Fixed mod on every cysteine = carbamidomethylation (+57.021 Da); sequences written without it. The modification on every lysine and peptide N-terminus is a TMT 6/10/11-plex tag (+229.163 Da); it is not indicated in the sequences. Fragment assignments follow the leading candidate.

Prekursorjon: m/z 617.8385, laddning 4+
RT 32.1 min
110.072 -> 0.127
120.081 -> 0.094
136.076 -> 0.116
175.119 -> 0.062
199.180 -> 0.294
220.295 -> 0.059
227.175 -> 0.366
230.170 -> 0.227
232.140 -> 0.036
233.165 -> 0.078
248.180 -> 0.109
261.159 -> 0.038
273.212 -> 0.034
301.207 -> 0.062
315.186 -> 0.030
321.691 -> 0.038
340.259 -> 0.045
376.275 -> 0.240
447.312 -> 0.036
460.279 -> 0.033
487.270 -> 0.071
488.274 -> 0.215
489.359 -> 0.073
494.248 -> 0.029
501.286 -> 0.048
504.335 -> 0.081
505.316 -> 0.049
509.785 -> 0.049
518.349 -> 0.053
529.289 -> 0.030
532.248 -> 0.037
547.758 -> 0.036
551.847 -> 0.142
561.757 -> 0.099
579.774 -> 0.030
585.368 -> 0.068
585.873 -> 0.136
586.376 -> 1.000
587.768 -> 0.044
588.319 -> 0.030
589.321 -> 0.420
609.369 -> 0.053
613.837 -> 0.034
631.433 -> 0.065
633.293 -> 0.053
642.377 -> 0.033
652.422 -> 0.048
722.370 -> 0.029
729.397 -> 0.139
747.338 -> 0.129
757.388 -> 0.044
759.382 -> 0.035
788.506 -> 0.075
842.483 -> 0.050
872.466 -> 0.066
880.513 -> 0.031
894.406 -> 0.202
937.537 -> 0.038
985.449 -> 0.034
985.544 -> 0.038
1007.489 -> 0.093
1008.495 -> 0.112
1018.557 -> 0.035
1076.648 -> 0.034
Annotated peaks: 110.072 is imm(H), 230.170 is tag ion, 321.691 is y3 2+, 376.275 is y1, 501.286 is b3, 505.316 is y2, 509.785 is y7 2+, 613.837 is y9 2+, 642.377 is y3, 729.397 is b5, 757.388 is y12 2+, 842.483 is b6, 1018.557 is y7
Rank 1: DGVIDILATDHAPHAAHEK
Estimated probability: 0.90
Chemical formula: C103[13C]8H176N28[15N]2O33; Calculated mass: 2467.3225 Da; Precursor mass error: +1.0 ppm; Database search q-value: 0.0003; From protein: Dihydroorotase (pyrC, A0ABX6NHQ6); Residues the ladder does not order: D1-V3, I4-D5, A8-D10, H11-A12, P13-A16

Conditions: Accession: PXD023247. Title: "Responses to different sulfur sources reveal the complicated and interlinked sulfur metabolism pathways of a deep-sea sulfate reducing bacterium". Sample organism: Oceanidesulfovibrio marinus. Experimental condition: run type: fraction series; strain: CS1; material: cells. Proteins were digested with trypsin. Spectra were acquired by HCD fragmentation; the instrument was Q Exactive Plus.